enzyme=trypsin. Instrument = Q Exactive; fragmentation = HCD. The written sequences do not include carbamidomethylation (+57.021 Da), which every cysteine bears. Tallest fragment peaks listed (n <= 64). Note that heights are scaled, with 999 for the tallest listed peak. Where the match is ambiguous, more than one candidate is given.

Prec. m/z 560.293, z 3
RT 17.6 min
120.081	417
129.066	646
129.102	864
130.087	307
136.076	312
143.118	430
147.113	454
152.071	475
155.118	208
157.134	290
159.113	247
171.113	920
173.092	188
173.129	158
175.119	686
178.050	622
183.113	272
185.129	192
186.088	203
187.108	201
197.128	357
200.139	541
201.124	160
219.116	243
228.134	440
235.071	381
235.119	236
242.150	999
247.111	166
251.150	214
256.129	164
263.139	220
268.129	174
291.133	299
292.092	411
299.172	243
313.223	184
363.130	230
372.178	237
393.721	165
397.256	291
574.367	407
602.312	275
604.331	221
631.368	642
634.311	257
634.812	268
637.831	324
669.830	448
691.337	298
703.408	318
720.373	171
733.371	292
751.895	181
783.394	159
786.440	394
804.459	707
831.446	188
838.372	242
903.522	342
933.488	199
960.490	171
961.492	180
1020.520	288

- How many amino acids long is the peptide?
  It contains 16 residues.

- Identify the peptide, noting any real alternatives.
  IGAVAGCM(ox)VTEGTIKR
Confidence: 99%

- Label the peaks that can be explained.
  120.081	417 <unassigned>
129.066	646 <unassigned>
129.102	864 <unassigned>
130.087	307 <unassigned>
136.076	312 <unassigned>
143.118	430 <a2>
147.113	454 <unassigned>
152.071	475 <unassigned>
155.118	208 <unassigned>
157.134	290 <unassigned>
159.113	247 <unassigned>
171.113	920 <b2>
173.092	188 <unassigned>
173.129	158 <unassigned>
175.119	686 <y1>
178.050	622 <unassigned>
183.113	272 <unassigned>
185.129	192 <unassigned>
186.088	203 <unassigned>
187.108	201 <unassigned>
197.128	357 <unassigned>
200.139	541 <y3-NH3^2>
201.124	160 <unassigned>
219.116	243 <unassigned>
228.134	440 <int GAV>
235.071	381 <unassigned>
235.119	236 <unassigned>
242.150	999 <b3>
247.111	166 <unassigned>
251.150	214 <unassigned>
256.129	164 <unassigned>
263.139	220 <unassigned>
268.129	174 <unassigned>
291.133	299 <unassigned>
292.092	411 <unassigned>
299.172	243 <int GAVA>
313.223	184 <unassigned>
363.130	230 <unassigned>
372.178	237 <unassigned>
393.721	165 <unassigned>
397.256	291 <unassigned>
574.367	407 <y5>
602.312	275 <y11-CH4SO^2>
604.331	221 <unassigned>
631.368	642 <unassigned>
634.311	257 <y11^2>
634.812	268 <y11^2 13C>
637.831	324 <y12-CH4SO^2>
669.830	448 <y12^2>
691.337	298 <unassigned>
703.408	318 <y6>
720.373	171 <unassigned>
733.371	292 <unassigned>
751.895	181 <unassigned>
783.394	159 <y15^2>
786.440	394 <y7-H2O>
804.459	707 <y7>
831.446	188 <unassigned>
838.372	242 <unassigned>
903.522	342 <y8>
933.488	199 <unassigned>
960.490	171 <unassigned>
961.492	180 <unassigned>
1020.520	288 <unassigned>

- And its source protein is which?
  Translation initiation factor IF-2 (infB, B6ENE2), residues 810 to 825.

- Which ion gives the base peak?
  The m/z 242.150 peak is b3, meaning the first 3 residues (IGA), charge 1+.